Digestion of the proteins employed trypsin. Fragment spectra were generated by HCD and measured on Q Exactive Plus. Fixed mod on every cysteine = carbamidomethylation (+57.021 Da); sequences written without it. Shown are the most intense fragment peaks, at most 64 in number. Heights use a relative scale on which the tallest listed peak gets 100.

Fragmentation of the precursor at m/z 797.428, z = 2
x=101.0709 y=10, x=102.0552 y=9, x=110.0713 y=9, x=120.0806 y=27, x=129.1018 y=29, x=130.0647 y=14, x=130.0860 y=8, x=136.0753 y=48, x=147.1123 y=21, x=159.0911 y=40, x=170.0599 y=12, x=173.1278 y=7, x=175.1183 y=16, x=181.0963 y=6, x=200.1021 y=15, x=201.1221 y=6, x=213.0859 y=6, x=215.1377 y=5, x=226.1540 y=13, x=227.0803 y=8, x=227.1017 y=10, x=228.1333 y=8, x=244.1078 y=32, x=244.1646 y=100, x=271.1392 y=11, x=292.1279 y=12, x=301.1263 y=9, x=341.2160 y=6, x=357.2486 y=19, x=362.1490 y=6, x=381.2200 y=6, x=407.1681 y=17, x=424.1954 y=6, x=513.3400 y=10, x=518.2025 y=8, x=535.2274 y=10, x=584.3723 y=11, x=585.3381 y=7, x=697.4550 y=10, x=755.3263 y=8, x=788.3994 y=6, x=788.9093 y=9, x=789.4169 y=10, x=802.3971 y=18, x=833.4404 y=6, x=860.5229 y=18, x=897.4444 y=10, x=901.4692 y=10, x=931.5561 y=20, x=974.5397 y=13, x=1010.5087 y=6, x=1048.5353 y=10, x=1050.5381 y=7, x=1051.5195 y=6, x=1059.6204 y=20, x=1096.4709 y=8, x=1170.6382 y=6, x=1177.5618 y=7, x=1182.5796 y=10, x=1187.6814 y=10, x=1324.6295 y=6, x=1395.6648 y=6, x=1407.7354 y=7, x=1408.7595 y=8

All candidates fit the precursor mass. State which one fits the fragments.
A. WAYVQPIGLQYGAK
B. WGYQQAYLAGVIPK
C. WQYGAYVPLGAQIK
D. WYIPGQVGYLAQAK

Answer: B (WGYQQAYLAGVIPK). The b and y ions that match come to 2 for A, 14 for B, 4 for C and 3 for D.

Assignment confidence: 0.99
Interpreted peaks:
mz,ion
101.0709,imm. Q
129.1018,y1-H2O
130.0860,y1-NH3
136.0753,imm. Y
147.1123,y1
159.0911,imm. W
226.1540,y2-H2O
228.1333,AGV internal
244.1078,b2
244.1646,y2
292.1279,YQ internal
341.2160,LAGV internal
357.2486,y3
407.1681,b3
513.3400,y5
518.2025,b4-NH3
535.2274,b4
584.3723,y6
697.4550,y7
788.9093,p-NH3 2+
789.4169,p-NH3 2+ M+1
860.5229,y8
931.5561,y9
1059.6204,y10
1170.6382,y11-NH3
1187.6814,y11
1407.7354,y13
Probable co-eluting peptide: AQAFEFVGELEQAR, 2+, precursor 797.90. Ions: y1 175.1183, b2 200.1021, b3 271.1392, y7 802.3971, y8 901.4692, y9 1048.5353